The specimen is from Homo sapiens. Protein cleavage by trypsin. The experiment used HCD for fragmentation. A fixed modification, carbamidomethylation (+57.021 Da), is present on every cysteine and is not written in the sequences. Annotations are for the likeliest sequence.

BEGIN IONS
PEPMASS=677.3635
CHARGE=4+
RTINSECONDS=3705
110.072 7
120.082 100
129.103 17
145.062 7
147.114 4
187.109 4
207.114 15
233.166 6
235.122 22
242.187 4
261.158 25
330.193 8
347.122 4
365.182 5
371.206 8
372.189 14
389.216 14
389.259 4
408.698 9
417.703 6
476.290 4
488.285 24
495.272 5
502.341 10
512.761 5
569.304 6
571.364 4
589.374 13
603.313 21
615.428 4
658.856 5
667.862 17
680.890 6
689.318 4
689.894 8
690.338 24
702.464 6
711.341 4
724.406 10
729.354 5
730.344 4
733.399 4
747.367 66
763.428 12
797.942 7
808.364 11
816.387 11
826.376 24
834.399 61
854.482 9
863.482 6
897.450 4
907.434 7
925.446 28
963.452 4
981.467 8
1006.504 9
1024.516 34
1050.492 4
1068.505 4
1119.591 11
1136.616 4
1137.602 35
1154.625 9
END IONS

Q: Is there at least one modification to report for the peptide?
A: The answer is no.

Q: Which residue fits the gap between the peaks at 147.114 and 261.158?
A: Between the peaks lies a gap of 114.044, matching asparagine (N), for which the residue mass is 114.043.

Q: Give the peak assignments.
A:
- imm. H, 110.072
- imm. F, 120.082
- y1-H2O, 129.103
- SG internal, 145.062
- y1, 147.114
- b2, 235.122
- LK internal, 242.187
- y2, 261.158
- b3-H2O, 330.193
- SGSD internal, 347.122
- y7-H2O²⁺, 365.182
- y3-H2O, 371.206
- y3-NH3, 372.189
- y3, 389.216
- KLF internal, 389.259
- y8-H2O²⁺, 408.698
- y8²⁺, 417.703
- y4, 488.285
- b4, 495.272
- LKLF internal, 502.341
- b9²⁺, 512.761
- b10²⁺, 569.304
- y5, 603.313
- b12-H2O²⁺, 680.890
- PLFSED internal, 689.318
- b12²⁺, 689.894
- y7-H2O, 729.354
- y7-NH3, 730.344
- y7, 747.367
- b13²⁺, 763.428
- b7-H2O, 808.364
- y8-H2O, 816.387
- b7, 826.376
- y8, 834.399
- b15-H2O²⁺, 854.482
- b15²⁺, 863.482
- a8, 897.450
- b8-H2O, 907.434
- b8, 925.446
- y9-H2O, 963.452
- y9, 981.467
- b9-H2O, 1006.504
- b9, 1024.516
- y10-H2O, 1050.492
- y10, 1068.505
- b10-H2O, 1119.591
- b10, 1137.602

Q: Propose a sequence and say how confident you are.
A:
#1 HPLFSEDVVLKLFLSFSGSDVQNK (almost certain, 99%)

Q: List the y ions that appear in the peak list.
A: y1, y2, y3, y4, y5, y7, y8, y9 and y10.

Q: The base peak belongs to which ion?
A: The ion observed at m/z 120.082 is imm. F. It represents the immonium ion of phenylalanine.

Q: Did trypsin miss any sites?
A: It contains 1, located after K11.